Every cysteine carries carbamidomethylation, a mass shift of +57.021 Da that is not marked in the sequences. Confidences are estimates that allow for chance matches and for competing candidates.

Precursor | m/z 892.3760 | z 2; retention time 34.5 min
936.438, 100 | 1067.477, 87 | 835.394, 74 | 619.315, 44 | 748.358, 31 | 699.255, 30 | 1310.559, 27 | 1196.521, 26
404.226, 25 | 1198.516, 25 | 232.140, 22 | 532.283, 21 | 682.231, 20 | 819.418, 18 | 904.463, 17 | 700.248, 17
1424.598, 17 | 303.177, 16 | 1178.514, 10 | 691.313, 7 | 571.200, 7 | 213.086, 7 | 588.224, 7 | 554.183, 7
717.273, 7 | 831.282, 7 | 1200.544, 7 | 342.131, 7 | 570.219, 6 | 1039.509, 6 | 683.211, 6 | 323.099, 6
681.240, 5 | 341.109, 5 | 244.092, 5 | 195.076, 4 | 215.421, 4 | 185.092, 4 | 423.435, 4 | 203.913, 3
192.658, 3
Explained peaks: 232.14 (y2 +GR) | 303.18 (y3 +A) | 404.23 (y4 +T) | 532.28 (y6 +GA) | 619.32 (y7 +S) | 748.36 (y8 +E) | 835.39 (y9 +S) | 936.44 (y10 +T) | 1067.48 (y11 +M) | 1196.52 (y12 +Q[Deamidated]) | 1310.56 (y13 +N) | 1424.60 (y14 +N) | 588.22 (b5) | 717.27 (b6 +Q[Deamidated]) | 1178.51 (y12-H2O) | 213.09 (b2-H2O) | 342.13 (b3-H2O) | 570.22 (b5-H2O) | 571.20 (b5-NH3) | 699.26 (b6-H2O) | 700.25 (b6-NH3) | 831.28 (b7-NH3) | 244.09 (int EN)
Sequence: ETENNQ[Deamidated]MTSESGATAGR
Est. probability: 0.99
Formula: C67H110N22O33S
Error: +2.7 ppm
Share of listed intensity explained: 80%
Backbone bonds with an ion: 12 of 16
Protein: E3 ubiquitin-protein ligase Praja-2 (PJA2, O43164)
Order not fixed by the main ion series: E1-E3, G12-A13, G16-R17

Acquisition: The sample was prepared from Homo sapiens. Sample conditions: run type: fraction series; material: cell lysate tryptic digest; method: 2D SCX-RP UHPLC-MS/MS, long gradients; fraction: SCX 10 mM salt step. The protease here was trypsin. Dissociation method: HCD.